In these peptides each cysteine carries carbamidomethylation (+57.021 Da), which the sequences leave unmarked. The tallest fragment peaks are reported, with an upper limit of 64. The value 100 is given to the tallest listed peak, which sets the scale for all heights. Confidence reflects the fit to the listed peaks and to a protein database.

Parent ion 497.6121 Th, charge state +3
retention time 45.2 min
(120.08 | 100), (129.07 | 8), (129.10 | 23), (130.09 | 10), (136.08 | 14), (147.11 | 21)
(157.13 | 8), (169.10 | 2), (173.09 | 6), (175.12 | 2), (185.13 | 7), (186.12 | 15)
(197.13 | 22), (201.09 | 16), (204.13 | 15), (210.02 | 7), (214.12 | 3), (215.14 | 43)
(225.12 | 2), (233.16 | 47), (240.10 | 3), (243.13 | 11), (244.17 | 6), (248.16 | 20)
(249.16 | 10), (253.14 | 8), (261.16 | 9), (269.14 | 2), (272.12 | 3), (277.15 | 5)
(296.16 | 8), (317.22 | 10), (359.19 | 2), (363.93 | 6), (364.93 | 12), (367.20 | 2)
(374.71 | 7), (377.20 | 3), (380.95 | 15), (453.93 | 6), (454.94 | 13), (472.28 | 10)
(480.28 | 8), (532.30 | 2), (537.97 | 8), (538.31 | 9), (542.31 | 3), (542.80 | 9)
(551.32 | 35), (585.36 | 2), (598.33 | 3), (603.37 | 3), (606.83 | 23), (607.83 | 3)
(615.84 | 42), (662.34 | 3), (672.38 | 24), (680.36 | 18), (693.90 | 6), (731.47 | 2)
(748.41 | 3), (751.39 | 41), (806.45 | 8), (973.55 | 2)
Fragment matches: 120.08 imm. F | 129.10 y1-18 | 130.09 y1-17 | 147.11 y1 | 215.14 internal LE-28 | 225.12 internal LE-18 | 233.16 a2 | 243.13 internal LE | 248.16 y2 | 261.16 b2 | 359.19 y3-18 | 377.20 y3 | 472.28 y4-18 | 542.31 y9-18^2+ | 542.80 y9-17^2+ | 551.32 y9^2+ | 585.36 y5-18 | 603.37 y5 | 606.83 y10-18^2+ | 615.84 y10^2+ | 672.38 y11^2+ | 731.47 y6
Ranked matches:
#1 FLEQQNKLLETK (secure, 99%)
Formula: C67H111N17O21 | Intensity explained: 56% | Measured neutral mass: 1489.814 Da | Residues whose order the peaks leave open: Q4-N6

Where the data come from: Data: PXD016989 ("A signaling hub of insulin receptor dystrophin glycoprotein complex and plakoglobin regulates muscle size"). Organism: Mus musculus. Protease: trypsin. Spectra were recorded on Q Exactive using HCD fragmentation.